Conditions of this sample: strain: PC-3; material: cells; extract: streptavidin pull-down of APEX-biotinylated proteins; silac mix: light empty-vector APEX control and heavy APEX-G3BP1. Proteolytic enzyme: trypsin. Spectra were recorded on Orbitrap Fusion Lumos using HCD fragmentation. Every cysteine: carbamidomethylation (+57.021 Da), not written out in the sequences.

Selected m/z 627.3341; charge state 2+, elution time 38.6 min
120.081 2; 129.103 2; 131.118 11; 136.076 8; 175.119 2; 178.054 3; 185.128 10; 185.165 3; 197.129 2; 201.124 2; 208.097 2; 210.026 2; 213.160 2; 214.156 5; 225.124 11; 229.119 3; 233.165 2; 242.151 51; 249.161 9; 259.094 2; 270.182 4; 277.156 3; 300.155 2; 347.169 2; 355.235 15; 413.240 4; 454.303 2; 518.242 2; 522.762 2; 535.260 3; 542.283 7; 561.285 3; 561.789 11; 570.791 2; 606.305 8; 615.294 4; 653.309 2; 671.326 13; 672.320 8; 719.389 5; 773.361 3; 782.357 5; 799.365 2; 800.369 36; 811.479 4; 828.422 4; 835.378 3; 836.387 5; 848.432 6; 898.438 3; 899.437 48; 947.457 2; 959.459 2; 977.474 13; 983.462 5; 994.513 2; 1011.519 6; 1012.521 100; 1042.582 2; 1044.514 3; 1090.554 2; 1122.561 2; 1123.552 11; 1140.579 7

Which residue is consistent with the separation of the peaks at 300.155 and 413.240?
Between the peaks lies a gap of 113.085, matching leucine or isoleucine (L/I), for which the residue mass is 113.084.

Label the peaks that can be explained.
y1 (185.128), y2 (300.155), y3 (413.240), y4 (542.283), y5 (671.326), y6 (800.369), y7 (899.437), y8 (1012.521), y9 (1140.579), y9 2+ (570.791), b2 (242.151), b3 (355.235), b4 (454.303), y5-H2O (653.309), y6-H2O (782.357), y8-H2O (994.513), y9-H2O (1122.561), y9-NH3 (1123.552), y9-H2O 2+ (561.789), b2-NH3 (225.124), a2 (214.156), int(LV-CO) (185.165), int(VE-CO) (201.124), int(LV) (213.160), int(VE) (229.119), int(EE) (259.094)

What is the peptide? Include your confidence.
IQLVEEELDR[Label:13C(6)15N(4)]
Estimated confidence: 99%
Close rivals: none

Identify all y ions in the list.
y1, y2, y3, y4, y5, y6, y7, y8 and y9.